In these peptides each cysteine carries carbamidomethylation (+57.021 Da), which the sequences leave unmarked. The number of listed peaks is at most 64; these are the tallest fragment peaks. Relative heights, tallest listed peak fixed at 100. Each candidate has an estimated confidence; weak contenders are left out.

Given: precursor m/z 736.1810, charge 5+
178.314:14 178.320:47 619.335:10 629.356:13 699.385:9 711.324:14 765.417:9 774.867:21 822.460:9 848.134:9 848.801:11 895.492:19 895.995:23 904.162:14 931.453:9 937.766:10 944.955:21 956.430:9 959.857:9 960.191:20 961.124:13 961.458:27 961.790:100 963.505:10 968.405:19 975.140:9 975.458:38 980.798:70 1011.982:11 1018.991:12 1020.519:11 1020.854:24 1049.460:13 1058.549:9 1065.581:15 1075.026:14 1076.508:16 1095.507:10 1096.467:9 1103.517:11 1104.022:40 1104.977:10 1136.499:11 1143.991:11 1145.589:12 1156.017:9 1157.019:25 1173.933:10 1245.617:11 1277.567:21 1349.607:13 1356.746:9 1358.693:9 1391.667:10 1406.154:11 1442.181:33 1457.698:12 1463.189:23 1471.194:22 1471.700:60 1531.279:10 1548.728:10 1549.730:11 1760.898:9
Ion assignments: z5 at 619.335; z8 +KDT at 963.505; z13^2 at 765.417; z15^2 +FL at 895.492; z19^2 at 1065.581; z23^3 at 848.134; z25^3 +AP at 904.162; c6 at 711.324; c8 +CP at 968.405; c10 +AP at 1136.499; c14 at 1548.728; c14^2 at 774.867; c18^2 at 944.955; c20^2 +FL at 1075.026; c23^2 +FPP at 1245.617; c28^3 at 1020.519; c32^3 at 1173.933; z15^2+i at 895.995; c28^3+i at 1020.854; c14+i at 1549.730
Proposed peptide: THTCPPCPAPELLGGPSVFLFPPKPKDTLM[Oxidation]ISR (90%)
Modifications: oxidation on M30
Error: +1.9 ppm
Matched intensity: 25%
Bond coverage: 10 of 32
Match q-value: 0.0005
Measured neutral mass: 3675.869 Da
Order not shown by the fragments: T1-P6, C7-P8, A9-P10, E11-G14, G15-V18, F19-L20, F21-P23, K24-P25, K26-T28, L29-S32

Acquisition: The analysed material came from Homo sapiens. Protease used: trypsin. Note that fragmentation was by EThcD.